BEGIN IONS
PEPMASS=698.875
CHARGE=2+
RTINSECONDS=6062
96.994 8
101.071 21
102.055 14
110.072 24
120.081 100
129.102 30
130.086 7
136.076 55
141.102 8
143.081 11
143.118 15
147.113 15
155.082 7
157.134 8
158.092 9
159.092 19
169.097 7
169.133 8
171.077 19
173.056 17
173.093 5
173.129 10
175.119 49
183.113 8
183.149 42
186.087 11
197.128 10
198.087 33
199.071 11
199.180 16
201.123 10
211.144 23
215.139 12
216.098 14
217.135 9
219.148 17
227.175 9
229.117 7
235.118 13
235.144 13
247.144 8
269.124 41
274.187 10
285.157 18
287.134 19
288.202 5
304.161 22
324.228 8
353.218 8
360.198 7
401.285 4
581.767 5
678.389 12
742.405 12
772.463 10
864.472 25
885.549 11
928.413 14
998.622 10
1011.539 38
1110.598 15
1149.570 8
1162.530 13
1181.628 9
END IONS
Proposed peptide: (cam)-GTAVFWYNLLR [65%]
Ions assigned: imm F = 120.081, imm Y = 136.076, internal-TA-H2O = 155.082, y1-NH3 = 158.092, imm W = 159.092, internal-TA = 173.093, y1 = 175.119, b2-H2O = 198.087, internal-LL-CO = 199.180, b2 = 216.098, internal-VF-CO = 219.148, internal-LL = 227.175, internal-VF = 247.144, b3-H2O = 269.124, b3 = 287.134, y2 = 288.202, y3 = 401.285, y5 = 678.389, y6 = 864.472, y7 = 1011.539, y8 = 1110.598, y9 = 1181.628

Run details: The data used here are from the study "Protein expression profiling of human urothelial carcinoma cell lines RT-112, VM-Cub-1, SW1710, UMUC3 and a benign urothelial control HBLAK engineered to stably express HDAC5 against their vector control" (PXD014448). The sample was obtained from Homo sapiens. Sample conditions: strain: HBLAK; material: cultured cells; genotype: empty vector control; health: benign urothelial; medium: CnT-Prime epithelial culture medium. Protein cleavage by trypsin. Which instrument and fragmentation? Q Exactive and HCD.